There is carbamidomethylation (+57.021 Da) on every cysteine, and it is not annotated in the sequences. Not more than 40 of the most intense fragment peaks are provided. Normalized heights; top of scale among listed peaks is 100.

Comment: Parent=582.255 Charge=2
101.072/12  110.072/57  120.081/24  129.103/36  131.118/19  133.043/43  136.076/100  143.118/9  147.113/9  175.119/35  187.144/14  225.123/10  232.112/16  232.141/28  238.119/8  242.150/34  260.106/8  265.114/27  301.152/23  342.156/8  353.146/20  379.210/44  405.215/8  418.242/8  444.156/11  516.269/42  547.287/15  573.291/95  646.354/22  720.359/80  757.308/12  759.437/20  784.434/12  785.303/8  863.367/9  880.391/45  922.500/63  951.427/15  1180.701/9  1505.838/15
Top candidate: (pyro)-QTACFGHFGR
Confidence: 0.99
Next best: none found
Modified residues: cyclisation to pyroglutamate on the N-terminus; Intensity explained: 53%; Bond coverage: 8 of 9; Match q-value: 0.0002; Measured neutral mass: 1162.495 Da
Peak labels: [(573.291, "y5"), (720.359, "y6"), (110.072, "immonium H"), (880.391, "y7"), (379.210, "y3"), (133.043, "immonium C(cam)"), (516.269, "y4"), (175.119, "y1"), (232.141, "y2"), (120.081, "immonium F"), (951.427, "y8"), (101.072, "immonium Q"), (757.308, "a7"), (444.156, "b4"), (863.367, "y7-NH3"), (785.303, "b7"), (342.156, "internal-FGH")]

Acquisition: The sample under study is from Trypanosoma brucei. Recorded for this sample: material: cells; time: bloodstream form. Proteolysis was carried out with trypsin. The measurements were made on Q Exactive. The software merged each recognised isotope cluster into one peak at charge 1.